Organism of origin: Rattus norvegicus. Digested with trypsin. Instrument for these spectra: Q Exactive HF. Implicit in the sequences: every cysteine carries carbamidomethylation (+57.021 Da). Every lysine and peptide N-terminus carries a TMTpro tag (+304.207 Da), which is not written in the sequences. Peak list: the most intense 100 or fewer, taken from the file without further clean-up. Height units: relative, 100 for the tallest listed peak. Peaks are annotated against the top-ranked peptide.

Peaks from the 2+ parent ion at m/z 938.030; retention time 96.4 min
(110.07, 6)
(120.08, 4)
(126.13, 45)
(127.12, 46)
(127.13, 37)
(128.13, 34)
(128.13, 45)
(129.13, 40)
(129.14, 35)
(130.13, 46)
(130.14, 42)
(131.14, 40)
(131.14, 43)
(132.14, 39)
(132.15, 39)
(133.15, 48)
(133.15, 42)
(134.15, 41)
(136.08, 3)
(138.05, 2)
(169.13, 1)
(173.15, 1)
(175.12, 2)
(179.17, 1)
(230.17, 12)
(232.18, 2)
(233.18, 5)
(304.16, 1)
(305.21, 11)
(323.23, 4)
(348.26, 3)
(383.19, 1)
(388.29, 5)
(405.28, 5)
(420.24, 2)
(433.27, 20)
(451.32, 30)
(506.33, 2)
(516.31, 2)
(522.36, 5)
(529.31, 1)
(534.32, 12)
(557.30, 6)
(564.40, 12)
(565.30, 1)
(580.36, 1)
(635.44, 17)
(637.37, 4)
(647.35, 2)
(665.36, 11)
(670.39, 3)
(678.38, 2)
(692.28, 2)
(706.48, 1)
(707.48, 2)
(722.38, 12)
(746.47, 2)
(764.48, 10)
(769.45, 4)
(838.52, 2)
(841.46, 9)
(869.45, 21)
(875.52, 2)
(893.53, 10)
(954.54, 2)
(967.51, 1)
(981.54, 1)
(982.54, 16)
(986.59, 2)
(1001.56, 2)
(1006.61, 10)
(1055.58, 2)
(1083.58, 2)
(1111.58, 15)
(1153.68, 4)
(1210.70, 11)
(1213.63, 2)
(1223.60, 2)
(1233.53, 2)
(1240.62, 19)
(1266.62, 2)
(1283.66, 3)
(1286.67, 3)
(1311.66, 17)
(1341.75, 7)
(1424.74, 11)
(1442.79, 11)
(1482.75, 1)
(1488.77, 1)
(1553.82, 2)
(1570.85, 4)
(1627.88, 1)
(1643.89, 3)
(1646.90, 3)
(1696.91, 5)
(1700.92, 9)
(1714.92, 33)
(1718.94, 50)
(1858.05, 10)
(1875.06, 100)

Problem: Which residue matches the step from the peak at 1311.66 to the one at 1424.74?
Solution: Between the peaks lies a gap of 113.08, matching leucine or isoleucine (L/I), for which the residue mass is 113.08.

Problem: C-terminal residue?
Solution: Lysine, K.

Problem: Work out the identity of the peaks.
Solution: y1 +K 451.32, y2 +L 564.40, y3 +A 635.44, y4 +E 764.48, y5 +E 893.53, y6 +L 1006.61, y7 +F 1153.68, y8 +G 1210.70, y9 +M 1341.75, y10 +T 1442.79, b1 +Q 433.27, b2 +T 534.32, b3 +M 665.36, b4 +G 722.38, b5 +F 869.45, b6 +L 982.54, b7 +E 1111.58, b8 +E 1240.62, b9 +A 1311.66, b10 +L 1424.74, y4-H2O 746.47, y5-H2O 875.52, b2-H2O 516.31, b3-H2O 647.35, b8-NH3 1223.60, a1 405.28, a2 506.33, a3 637.37, a5 841.46, a6 954.54, a7 1083.58, a9 1283.66, p 1875.06, imm F 120.08, cleaved tag 305.21, tag reporter 126.13, tag reporter 127.12, tag reporter 127.13, tag reporter 128.13, tag reporter 128.13, tag reporter 129.13, tag reporter 129.14, tag reporter 130.13, tag reporter 130.14, tag reporter 131.14, tag reporter 131.14, tag reporter 132.14, tag reporter 132.15, tag reporter 133.15, tag reporter 133.15, tag reporter 134.15

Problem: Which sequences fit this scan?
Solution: QTMGFLEEALK (confidence 99%)

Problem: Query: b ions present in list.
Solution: b1, b2, b3, b4, b5, b6, b7, b8, b9 and b10.

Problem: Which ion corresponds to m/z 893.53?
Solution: Ion y5 is the peak at m/z 893.53: the last 5 residues (EEALK), charge 1+.

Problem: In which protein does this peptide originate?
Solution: Exocyst complex component 8 (Exoc8, O54924), residues 614 to 624.

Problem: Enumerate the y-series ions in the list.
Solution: y1, y2, y3, y4, y5, y6, y7, y8, y9 and y10.